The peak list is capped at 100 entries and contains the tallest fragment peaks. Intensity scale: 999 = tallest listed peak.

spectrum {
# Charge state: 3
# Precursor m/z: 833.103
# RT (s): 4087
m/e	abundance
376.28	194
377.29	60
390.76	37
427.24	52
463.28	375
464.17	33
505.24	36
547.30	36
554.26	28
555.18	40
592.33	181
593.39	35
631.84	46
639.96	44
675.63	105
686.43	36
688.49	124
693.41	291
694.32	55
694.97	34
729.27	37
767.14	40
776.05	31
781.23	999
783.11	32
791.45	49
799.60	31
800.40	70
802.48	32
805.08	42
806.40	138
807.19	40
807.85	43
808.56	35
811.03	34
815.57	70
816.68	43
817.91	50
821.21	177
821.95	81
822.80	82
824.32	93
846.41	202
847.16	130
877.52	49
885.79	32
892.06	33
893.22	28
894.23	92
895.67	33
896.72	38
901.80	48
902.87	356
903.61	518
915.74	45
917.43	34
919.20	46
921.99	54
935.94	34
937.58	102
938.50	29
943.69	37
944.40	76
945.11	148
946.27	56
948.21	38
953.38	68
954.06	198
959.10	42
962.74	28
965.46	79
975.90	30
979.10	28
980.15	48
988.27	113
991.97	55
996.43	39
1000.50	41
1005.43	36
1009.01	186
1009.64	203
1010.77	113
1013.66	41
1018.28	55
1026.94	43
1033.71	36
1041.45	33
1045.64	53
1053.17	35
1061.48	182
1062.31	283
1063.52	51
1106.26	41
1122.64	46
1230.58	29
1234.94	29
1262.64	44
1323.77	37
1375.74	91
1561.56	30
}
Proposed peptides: {"(+229.16)-M(+15.99)GLEDTLEQLNAMITESK(+229.16)": "secure, 99%"}
Modifications: a TMT 6/10/11-plex tag on the N-terminus, oxidation on M1 and a TMT 6/10/11-plex tag on K18; Monoisotopic mass: 2496.2857 Da; Matched intensity: 45%; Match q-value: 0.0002; Source protein: Kinetochore protein NDC80 homolog (NDC80, O14777); Location: 480-497; Protein's organism: Homo sapiens; Order not fixed by the main ion series: M1-L3, E4-D5, T6-L7, E8-Q9, N11-A12
Marked peaks: 376.28 [y1], 463.28 [y2], 592.33 [y3], 693.41 [y4], 806.40 [y5], 937.58 [y6], 1122.64 [y8], 547.30 [b3], 791.45 [b5], 1005.43 [b7], 1262.64 [b9], 631.84 [b9++], 1375.74 [b10], 688.49 [b10++], 781.23 [b12++], 846.41 [b13++], 902.87 [b14++], 894.23 [b14-H2O++], 1009.01 [b16-H2O++], 1061.48 [b17++ or y17++], 464.17 [y2 isotope], 593.39 [y3 isotope], 694.32 [y4 isotope], 938.50 [y6 isotope]

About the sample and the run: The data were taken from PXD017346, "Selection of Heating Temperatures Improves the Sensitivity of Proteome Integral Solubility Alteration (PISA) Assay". Sample: Homo sapiens. Conditions of this sample: material: cell line lysate. The peptides result from digestion with trypsin. Acquisition: CID on Orbitrap Fusion. MS2 resolution: low (0.5 m/z tolerance).